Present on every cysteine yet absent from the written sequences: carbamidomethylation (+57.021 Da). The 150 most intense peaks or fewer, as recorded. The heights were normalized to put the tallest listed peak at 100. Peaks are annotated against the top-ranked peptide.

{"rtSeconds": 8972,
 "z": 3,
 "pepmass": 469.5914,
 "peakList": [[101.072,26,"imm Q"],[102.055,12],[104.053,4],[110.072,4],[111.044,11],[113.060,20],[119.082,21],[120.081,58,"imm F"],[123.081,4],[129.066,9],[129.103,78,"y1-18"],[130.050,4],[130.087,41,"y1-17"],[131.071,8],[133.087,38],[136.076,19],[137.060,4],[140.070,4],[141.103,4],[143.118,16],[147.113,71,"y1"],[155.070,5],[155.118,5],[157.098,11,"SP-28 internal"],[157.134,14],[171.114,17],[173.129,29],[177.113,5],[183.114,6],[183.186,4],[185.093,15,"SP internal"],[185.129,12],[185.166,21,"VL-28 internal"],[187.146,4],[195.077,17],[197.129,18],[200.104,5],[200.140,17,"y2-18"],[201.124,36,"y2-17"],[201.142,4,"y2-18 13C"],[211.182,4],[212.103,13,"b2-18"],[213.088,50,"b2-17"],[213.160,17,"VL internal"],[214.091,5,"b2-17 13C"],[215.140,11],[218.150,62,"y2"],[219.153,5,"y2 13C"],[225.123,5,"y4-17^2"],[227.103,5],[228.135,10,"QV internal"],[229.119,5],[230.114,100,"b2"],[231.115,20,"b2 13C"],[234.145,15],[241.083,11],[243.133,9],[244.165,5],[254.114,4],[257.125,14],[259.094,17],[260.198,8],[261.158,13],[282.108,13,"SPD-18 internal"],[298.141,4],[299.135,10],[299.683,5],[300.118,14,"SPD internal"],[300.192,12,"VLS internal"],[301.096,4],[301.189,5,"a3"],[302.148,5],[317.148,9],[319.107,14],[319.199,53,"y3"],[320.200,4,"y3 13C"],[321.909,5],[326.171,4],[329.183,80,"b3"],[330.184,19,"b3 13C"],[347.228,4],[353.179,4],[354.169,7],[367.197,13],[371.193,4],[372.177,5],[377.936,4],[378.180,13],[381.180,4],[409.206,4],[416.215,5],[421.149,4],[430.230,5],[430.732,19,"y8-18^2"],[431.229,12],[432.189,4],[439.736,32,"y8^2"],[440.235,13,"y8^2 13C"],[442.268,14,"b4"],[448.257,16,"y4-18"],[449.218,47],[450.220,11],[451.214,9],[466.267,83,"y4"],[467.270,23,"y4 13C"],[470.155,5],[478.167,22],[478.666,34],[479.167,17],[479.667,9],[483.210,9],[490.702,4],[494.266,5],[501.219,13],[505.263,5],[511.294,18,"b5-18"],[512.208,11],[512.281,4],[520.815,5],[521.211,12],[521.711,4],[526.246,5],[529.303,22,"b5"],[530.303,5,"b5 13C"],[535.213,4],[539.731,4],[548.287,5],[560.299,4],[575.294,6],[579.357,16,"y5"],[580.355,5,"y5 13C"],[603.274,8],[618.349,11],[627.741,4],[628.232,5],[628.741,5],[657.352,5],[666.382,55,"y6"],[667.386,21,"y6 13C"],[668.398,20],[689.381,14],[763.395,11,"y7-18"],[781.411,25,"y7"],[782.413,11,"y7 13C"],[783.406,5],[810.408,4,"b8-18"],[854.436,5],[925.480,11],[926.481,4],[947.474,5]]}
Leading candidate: TQVLSPDSLFTAK
ID confidence: high, 99%
Close rivals: none in contention
Formula: C63H103N15O21
Calculated monoisotopic mass: 1405.7453 Da
Species: Homo sapiens
Precursor neutral mass: 1405.752 Da

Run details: Taxonomy: Homo sapiens. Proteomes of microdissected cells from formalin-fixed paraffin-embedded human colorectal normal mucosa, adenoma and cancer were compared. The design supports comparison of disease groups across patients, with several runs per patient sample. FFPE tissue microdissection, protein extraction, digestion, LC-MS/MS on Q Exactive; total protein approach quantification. Conditions of this sample: material: colorectal tissue, microdissected cells (FFPE); clinical group: adenoma. Proteolysis: trypsin. Acquired with HCD fragmentation.